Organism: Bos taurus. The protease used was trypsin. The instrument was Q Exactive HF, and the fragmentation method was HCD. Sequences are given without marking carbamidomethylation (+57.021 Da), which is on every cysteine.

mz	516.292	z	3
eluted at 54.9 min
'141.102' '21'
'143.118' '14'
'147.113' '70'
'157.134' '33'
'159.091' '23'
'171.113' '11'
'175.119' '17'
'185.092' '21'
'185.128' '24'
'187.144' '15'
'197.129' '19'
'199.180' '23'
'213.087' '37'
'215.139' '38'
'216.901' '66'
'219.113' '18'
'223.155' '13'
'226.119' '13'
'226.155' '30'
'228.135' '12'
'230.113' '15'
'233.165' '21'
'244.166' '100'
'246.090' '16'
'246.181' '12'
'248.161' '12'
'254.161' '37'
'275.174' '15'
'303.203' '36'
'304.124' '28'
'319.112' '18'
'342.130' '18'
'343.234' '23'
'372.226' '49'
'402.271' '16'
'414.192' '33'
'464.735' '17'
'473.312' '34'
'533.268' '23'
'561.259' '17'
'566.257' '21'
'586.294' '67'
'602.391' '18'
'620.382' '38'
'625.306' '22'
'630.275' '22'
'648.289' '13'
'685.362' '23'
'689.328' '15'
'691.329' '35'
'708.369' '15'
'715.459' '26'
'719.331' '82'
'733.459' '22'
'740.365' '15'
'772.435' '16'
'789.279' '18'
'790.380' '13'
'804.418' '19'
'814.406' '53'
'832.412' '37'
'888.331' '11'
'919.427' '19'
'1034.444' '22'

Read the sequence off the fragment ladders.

The neutral mass calculated from the precursor m/z 516.292 and charge 3+ is 1545.854 Da.

y series, C-terminal residue first, counted from water plus a proton (19.018):
y1 147.113: +128.095 = K
y2 246.181: +99.068 = V
y3 303.203: +57.022 = G
y4 402.271: +99.068 = V
y5 473.312: +71.041 = A
y6 620.382: +147.070 = F
y7 733.459: +113.077 = L/I
Going from the last y ion to the whole peptide (MH+): 813.40 = a stretch of undetermined residues

From the N-terminus, the b series, with one proton (1.007) as its origin:
b? 586.294: +585.287 = a stretch of undetermined residues
b? 685.362: +99.068 = V
b? 814.406: +129.044 = E

Sequence with mass gaps: {585.287}VELFAVGVK. Any L could be I.

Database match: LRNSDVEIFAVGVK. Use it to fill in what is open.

LRNSD weighs 585.287, for the gap of 585.287.
Calculated mass 1545.851 Da; observed 1545.854 Da.

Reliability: 0.99
Peak assignments:
| m/z | ion |
|---|---|
| 147.113 | y1+ |
| 228.135 | int. AVG |
| 246.181 | y2+ |
| 303.203 | y3+ |
| 402.271 | y4+ |
| 473.312 | y5+ |
| 586.294 | b5+ |
| 620.382 | y6+ |
| 685.362 | b6+ |
| 733.459 | y7+ |
| 814.406 | b7+ |